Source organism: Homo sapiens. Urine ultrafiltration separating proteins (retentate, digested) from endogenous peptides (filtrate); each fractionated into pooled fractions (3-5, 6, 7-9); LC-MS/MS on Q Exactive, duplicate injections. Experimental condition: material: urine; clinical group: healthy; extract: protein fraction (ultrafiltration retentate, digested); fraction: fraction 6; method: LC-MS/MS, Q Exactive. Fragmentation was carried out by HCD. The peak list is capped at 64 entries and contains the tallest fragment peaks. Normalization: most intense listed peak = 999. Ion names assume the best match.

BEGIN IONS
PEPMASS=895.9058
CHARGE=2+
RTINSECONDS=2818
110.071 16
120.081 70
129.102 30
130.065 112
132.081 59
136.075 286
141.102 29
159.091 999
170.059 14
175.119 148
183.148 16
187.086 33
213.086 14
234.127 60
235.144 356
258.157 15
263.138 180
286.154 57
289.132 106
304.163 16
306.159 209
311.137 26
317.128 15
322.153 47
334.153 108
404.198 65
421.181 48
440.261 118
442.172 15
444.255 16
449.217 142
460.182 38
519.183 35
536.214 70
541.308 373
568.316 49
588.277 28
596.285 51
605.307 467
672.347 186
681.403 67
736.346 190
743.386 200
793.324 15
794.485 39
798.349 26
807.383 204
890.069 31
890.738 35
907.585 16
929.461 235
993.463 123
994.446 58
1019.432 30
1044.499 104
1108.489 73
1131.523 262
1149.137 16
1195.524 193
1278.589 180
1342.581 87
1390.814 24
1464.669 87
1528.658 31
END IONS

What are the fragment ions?
y1 (175.119); y2 (322.153); y5 (605.307); y6 (736.346); y7 (807.383); y7^2 (404.198); y8 (993.463); y9 (1108.489); y10 (1195.524); y11 (1342.581); y12 (1528.658); b2 (263.138); b3 (449.217); b4 (596.285); b6 (798.349); y2-CH4SO (258.157); y4-CH4SO (444.255); y5-CH4SO (541.308); y5-NH3 (588.277); y6-CH4SO (672.347); y7-CH4SO (743.386); y8-CH4SO (929.461); y10-CH4SO (1131.523); y11-CH4SO (1278.589); y12-CH4SO (1464.669); a2 (235.144); int. VW (286.154); int. WF-CO (306.159); int. WF (334.153); int. SDWA (460.182); int. WFSD (536.214); immonium F (120.081); immonium Y (136.075); immonium W (159.091)

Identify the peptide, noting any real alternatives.
YVWFSDWAMPSVM(ox)R
Est. probability: 0.99

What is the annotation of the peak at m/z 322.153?
m/z 322.153, ion y2, the last 2 residues (MR), charge 1+.

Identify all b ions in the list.
b2, b3, b4 and b6.

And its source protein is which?
Pro-epidermal growth factor (EGF, P01133), residues 696 to 709.